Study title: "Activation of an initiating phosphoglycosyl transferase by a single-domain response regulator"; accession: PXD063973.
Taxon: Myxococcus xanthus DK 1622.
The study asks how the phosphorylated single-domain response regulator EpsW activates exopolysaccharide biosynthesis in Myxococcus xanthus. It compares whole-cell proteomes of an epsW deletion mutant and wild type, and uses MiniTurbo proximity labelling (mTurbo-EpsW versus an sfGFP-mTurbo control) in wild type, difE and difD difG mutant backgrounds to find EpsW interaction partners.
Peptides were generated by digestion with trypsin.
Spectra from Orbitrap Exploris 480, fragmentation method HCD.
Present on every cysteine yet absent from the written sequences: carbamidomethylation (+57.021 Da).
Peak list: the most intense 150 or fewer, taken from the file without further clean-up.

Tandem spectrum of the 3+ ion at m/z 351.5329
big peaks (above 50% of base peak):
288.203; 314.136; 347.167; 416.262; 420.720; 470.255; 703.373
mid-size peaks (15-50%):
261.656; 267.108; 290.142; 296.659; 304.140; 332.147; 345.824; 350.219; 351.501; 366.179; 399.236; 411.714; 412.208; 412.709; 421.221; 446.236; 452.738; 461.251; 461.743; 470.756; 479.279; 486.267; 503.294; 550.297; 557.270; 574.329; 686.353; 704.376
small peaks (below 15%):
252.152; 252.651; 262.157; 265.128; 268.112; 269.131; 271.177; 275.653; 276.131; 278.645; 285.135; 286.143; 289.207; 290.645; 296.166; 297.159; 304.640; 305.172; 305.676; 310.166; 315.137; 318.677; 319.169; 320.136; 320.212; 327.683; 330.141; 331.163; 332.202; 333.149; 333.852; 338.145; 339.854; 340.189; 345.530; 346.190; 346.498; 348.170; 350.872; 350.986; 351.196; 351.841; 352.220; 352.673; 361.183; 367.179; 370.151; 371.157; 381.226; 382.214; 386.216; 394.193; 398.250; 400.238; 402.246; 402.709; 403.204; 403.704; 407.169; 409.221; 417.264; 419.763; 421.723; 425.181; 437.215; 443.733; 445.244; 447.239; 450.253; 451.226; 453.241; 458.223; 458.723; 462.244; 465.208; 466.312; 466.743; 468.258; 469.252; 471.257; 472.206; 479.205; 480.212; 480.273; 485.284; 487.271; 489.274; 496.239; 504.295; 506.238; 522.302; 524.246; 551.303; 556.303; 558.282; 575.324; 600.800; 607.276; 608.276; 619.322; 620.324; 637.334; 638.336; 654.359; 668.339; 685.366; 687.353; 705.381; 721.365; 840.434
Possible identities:
1. LVHEASQLR: 0.99
Modified residues: none
Formula: C45H77N15O14
Mass error: -0.5 ppm
Bonds covered: 7 of 8
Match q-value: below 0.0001
Species: Myxococcus xanthus
Fragment ions:
| m/z | ion |
|---|---|
| 252.152 | y4++ |
| 267.108 | int. HE |
| 268.112 | int. HE iso1 |
| 271.177 | y2-NH3 |
| 275.653 | b5++ |
| 288.203 | y2 |
| 289.207 | y2 iso1 |
| 310.166 | b6-H2O++ |
| 319.169 | b6++ |
| 320.136 | int. HEA-H2O |
| 338.145 | int. HEA |
| 345.530 | precursor-H2O+++ |
| 348.170 | int. VHE-H2O |
| 366.179 | int. VHE |
| 367.179 | int. VHE iso1 |
| 398.250 | y3-H2O |
| 399.236 | y3-NH3 |
| 400.238 | y3-NH3 iso1 |
| 411.714 | y7-H2O++ |
| 412.208 | y7-NH3++ |
| 412.709 | y7-NH3++ iso1 |
| 416.262 | y3 |
| 417.264 | y3 iso1 |
| 420.720 | y7++ |
| 421.221 | y7++ iso1 |
| 421.723 | y7++ iso2 |
| 425.181 | int. HEAS |
| 437.215 | int. VHEA |
| 461.251 | b4-H2O |
| 461.743 | y8-NH3++ |
| 462.244 | y8-NH3++ iso1 |
| 470.255 | y8++ |
| 470.756 | y8++ iso1 |
| 471.257 | y8++ iso2 |
| 485.284 | y4-H2O |
| 486.267 | y4-NH3 |
| 487.271 | y4-NH3 iso1 |
| 503.294 | y4 |
| 504.295 | y4 iso1 |
| 522.302 | a5 |
| 550.297 | b5 |
| 551.303 | b5 iso1 |
| 574.329 | y5 |
| 619.322 | b6-H2O |
| 620.324 | b6-H2O iso1 |
| 637.334 | b6 |
| 638.336 | b6 iso1 |
| 685.366 | y6-H2O |
| 686.353 | y6-NH3 |
| 687.353 | y6-NH3 iso1 |
| 703.373 | y6 |
| 704.376 | y6 iso1 |
| 705.381 | y6 iso2 |
| 840.434 | y7 |